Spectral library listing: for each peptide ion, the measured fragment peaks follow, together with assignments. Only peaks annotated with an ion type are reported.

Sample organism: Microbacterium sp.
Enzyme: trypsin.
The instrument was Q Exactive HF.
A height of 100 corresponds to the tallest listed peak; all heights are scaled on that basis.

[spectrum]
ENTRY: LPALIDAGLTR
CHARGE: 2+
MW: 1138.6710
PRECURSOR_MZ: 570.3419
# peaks
86.097 100 = immonium L/I
141.102 24 = internal PA-CO
169.098 54 = internal PA
175.119 18 = y(1)
282.182 61 = b(3)
632.340 20 = y(6)
745.424 26 = y(7)
858.505 23 = y(8)
929.542 19 = y(9)
Probability: 0.99

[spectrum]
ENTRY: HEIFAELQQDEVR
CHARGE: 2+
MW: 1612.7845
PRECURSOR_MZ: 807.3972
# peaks
120.081 11 = immonium F
175.119 47 = y(1)
239.114 42 = a(2)
249.098 17 = b(2)-H2O
267.108 100 = b(2)
274.187 18 = y(2)
362.182 18 = b(3)-H2O
380.192 39 = b(3)
774.377 17 = y(6)
1016.494 15 = y(8)
1087.539 36 = y(9)
1234.611 63 = y(10)
1347.701 72 = y(11)
1476.725 36 = y(12)
Probability: 0.99

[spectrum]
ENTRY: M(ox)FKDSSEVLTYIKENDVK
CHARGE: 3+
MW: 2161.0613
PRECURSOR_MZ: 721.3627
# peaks
185.165 18 = internal VL-CO
197.129 4 = internal LT-H2O
213.160 7 = internal VL
215.139 6 = internal LT
228.171 13 = y(2)-H2O
237.123 12 = internal TY-CO
242.187 6 = internal IK
246.181 100 = y(2)
265.119 11 = internal TY
267.116 42 = a(2)
276.171 6 = internal FK
295.110 11 = b(2)
341.109 5 = internal END-H2O
359.121 5 = internal END
360.194 4 = internal LTY-H2O
361.206 5 = y(3)
378.201 5 = internal LTY
419.139 4 = internal DSSE
475.251 12 = y(4)
487.213 23 = internal KEND
538.231 7 = b(4)
569.266 6 = b(10)-NH3^2
586.283 18 = y(5)-H2O
604.295 27 = y(5)
712.297 3 = b(6)
732.390 46 = y(6)
777.338 6 = b(7)-CH4SO
823.332 8 = b(7)-H2O
841.341 45 = b(7)
845.476 34 = y(7)
876.408 8 = b(8)-CH4SO
922.399 6 = b(8)-H2O
940.409 42 = b(8)
989.499 5 = b(9)-CH4SO
1008.535 30 = y(8)
1053.493 10 = b(9)
1091.563 4 = y(9)-H2O
1109.588 39 = y(9)
1136.536 11 = b(10)-H2O
1154.546 8 = b(10)
1222.673 14 = y(10)
1317.599 5 = b(11)
Probability: 0.99

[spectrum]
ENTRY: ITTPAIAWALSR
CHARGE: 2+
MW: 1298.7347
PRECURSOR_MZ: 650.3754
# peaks
141.102 23 = internal PA-CO
157.134 3 = internal AI-CO
158.092 2 = y(1)-NH3
159.092 2 = immonium W
169.097 50 = internal PA
171.113 6 = internal TP-CO
175.119 23 = y(1)
181.097 2 = internal TP-H2O
185.128 5 = internal AI
187.144 16 = a(2)
197.129 57 = b(2)-H2O
199.108 7 = internal TP
215.140 13 = b(2)
245.124 3 = y(2)-NH3
252.134 24 = internal TPA-H2O
262.151 10 = y(2)
270.145 13 = internal TPA
282.181 19 = internal PAI
298.177 23 = b(3)-H2O
353.219 11 = internal PAIA
375.236 12 = y(3)
383.230 2 = internal TPAI
446.273 21 = y(4)
534.304 3 = y(10)-H2O^2
632.352 52 = y(5)
703.389 58 = y(6)
816.473 45 = y(7)
887.511 25 = y(8)
984.562 100 = y(9)
1085.615 26 = y(10)
1186.664 9 = y(11)
Probability: 0.99